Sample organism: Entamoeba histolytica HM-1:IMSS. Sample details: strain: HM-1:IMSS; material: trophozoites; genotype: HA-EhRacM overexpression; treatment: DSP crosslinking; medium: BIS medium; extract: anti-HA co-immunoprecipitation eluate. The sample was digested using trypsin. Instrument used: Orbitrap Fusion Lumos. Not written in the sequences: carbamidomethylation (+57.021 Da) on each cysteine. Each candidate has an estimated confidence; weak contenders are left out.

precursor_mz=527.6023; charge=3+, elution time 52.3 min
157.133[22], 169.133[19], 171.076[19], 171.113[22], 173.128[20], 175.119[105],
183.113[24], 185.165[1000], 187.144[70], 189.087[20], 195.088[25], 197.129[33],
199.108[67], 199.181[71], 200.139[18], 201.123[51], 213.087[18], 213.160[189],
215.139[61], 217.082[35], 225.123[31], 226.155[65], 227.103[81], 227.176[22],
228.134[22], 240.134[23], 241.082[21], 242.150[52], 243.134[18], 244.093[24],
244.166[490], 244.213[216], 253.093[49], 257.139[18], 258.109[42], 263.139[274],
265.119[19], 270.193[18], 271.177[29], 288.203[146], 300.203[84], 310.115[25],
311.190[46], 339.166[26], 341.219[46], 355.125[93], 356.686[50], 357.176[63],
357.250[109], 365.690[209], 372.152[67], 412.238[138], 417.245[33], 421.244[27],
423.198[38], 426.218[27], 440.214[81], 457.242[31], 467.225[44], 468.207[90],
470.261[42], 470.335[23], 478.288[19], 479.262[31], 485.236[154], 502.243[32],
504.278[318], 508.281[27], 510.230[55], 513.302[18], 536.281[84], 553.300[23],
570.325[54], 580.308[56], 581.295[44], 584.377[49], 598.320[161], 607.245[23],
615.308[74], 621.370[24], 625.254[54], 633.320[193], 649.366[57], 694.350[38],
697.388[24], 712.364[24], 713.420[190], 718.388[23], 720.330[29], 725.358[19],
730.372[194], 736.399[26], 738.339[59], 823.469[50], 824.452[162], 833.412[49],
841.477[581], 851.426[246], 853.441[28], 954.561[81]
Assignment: LLDHGLSDPESEIR - secure
Calculated monoisotopic mass: 1579.7842 Da
Error: +0.5 ppm
Matched intensity: 27%
Bonds covered: 11 of 13
Taxon: Entamoeba histolytica
Fragment matches:
175.119  y1
199.181  a2
227.176  b2
240.134  b4^2+
270.193  y2-H2O
271.177  y2-NH3
288.203  y2
310.115  int DHG
356.686  y6-H2O^2+
357.176  y6-NH3^2+
365.690  y6^2+
417.245  y3
423.198  int LDHG
426.218  b8^2+
479.262  b4
504.278  y4
536.281  b5
615.308  y5-H2O
621.370  a6
633.320  y5
649.366  b6
712.364  y6-H2O
718.388  b7-H2O
725.358  y13-H2O^2+
730.372  y6
736.399  b7
833.412  b8-H2O
851.426  b8
Probably mixed in: VIQENLLPK [z=2] - b2 213.160, y2 244.166, b3 341.219, y3 357.250, b4 470.261, y4 470.335, y5 584.377, b6 697.388, y6 713.420, y7 841.477, y8 954.561